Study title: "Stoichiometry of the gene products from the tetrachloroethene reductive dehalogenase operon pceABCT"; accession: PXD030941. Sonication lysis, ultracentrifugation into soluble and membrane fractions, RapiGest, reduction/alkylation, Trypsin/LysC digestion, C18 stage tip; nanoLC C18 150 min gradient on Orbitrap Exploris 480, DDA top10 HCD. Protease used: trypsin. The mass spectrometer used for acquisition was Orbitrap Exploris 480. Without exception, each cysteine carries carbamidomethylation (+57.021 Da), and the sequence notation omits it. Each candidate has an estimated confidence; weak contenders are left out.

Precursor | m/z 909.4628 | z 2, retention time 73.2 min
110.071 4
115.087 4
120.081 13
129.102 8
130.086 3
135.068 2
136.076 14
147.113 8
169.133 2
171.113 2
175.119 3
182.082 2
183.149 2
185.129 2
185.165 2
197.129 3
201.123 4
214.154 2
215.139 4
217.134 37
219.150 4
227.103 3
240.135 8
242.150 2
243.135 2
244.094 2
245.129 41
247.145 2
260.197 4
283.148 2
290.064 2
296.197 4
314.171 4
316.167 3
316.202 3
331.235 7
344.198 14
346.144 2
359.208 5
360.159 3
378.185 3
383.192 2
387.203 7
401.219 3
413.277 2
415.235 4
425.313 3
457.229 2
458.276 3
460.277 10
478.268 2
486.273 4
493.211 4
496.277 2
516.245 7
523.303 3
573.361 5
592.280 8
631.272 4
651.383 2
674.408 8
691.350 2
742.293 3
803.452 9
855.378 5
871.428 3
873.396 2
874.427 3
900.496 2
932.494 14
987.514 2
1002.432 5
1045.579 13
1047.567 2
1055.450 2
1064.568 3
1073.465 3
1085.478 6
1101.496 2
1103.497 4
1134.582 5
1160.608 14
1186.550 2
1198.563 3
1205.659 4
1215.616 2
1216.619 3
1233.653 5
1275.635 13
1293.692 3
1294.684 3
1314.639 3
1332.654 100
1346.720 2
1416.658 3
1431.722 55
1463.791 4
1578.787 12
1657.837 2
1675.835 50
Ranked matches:
- AAPFVGDDLEETIEALK (confidence 99%)
Modifications: none
Theoretical neutral mass: 1816.9095 Da
Bonds covered: 15 of 16
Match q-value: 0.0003
Measured neutral mass: 1816.911 Da
Peak identities: 1332.654: y(12), 1431.722: y(13), 1675.835: y(15), 245.129: int(PF), 217.134: int(PF-28), 1160.608: y(10), 932.494: y(8), 344.198: int(PFV), 120.081: imm(F), 1045.579: y(9), 1275.635: y(11), 1578.787: y(14), 460.277: y(4), 803.452: y(7), 129.102: y(1)-18, 240.135: b(3), 147.113: y(1), 674.408: y(6), 516.245: int(PFVGD), 387.203: b(4), 331.235: y(3), 573.361: y(5), 359.208: a(4), 486.273: b(5), 631.272: int(PFVGDD), 115.087: a(2), 215.139: int(TI), 219.150: int(FV-28), 314.171: int(IEA), 260.197: y(2), 415.235: int(APFV), 197.129: int(TI-18), 458.276: a(5), 1314.639: y(12)-18, 130.086: y(1)-17, 316.167: int(APF), 401.219: int(PFVG), 1657.837: y(15)-18, 185.129: int(AL), 243.135: int(LE), 247.145: int(FV)